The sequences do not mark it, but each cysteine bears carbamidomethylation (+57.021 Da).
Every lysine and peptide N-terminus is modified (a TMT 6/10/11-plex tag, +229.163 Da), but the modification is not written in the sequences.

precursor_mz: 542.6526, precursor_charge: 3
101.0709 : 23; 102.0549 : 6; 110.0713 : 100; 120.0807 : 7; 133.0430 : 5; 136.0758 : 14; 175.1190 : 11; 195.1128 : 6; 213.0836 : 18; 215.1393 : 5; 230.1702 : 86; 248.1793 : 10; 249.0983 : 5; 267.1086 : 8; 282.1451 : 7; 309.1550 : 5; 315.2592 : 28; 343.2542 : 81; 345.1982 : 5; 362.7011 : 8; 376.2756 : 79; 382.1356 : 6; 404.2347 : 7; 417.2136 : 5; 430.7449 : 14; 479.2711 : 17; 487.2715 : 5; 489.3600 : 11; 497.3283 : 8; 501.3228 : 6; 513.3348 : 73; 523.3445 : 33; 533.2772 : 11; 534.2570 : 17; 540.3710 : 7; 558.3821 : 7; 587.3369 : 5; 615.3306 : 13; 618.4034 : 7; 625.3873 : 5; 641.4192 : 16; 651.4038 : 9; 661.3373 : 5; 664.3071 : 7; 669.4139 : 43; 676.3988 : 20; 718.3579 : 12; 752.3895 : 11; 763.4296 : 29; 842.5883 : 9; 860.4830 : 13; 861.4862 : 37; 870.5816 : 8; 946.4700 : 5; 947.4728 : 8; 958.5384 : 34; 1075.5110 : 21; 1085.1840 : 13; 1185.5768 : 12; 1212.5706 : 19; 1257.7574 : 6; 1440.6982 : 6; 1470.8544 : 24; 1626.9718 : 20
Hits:
1) IPTQPPSYHK (prob. 0.99)
PTMs: only the fixed ones
Formula: C70[13C]8H122N16[15N]2O19
Theoretical neutral mass: 1624.9343 Da
Precursor error: +1.0 ppm
Share of listed intensity explained: 60%
Cleavages seen: 7 of 9
Protein match: Golgi reassembly-stacking protein 1 (GORASP1, Q9BQQ3)
Protein positions: 202-211
Order not fixed by the main ion series: P2-Q4
Peak identities:
m/z 376.2756: y1
m/z 513.3348: y2
m/z 676.3988: y3
m/z 763.4296: y4
m/z 860.4830: y5
m/z 430.7449: y5++
m/z 479.2711: y6++
m/z 343.2542: b1
m/z 669.4139: b4
m/z 523.3445: b3-H2O
m/z 651.4038: b4-H2O
m/z 315.2592: a1
m/z 641.4192: a4
m/z 195.1128: int. PP
m/z 282.1451: int. PPS
m/z 101.0709: imm Q
m/z 110.0713: imm H
m/z 136.0758: imm Y
m/z 230.1702: cleaved tag

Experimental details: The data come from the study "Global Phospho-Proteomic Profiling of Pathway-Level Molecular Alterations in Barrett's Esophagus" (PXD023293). Material from Homo sapiens was analysed. Sample details: material: esophageal biopsy; multiplexed: Barrett's esophagus, paired adjacent normal and non-Barrett's control biopsies. The enzyme used for digestion was trypsin. Data were collected on Q Exactive HF-X. Processing: isotope clusters collapsed and converted to charge 1; other peaks left as measured.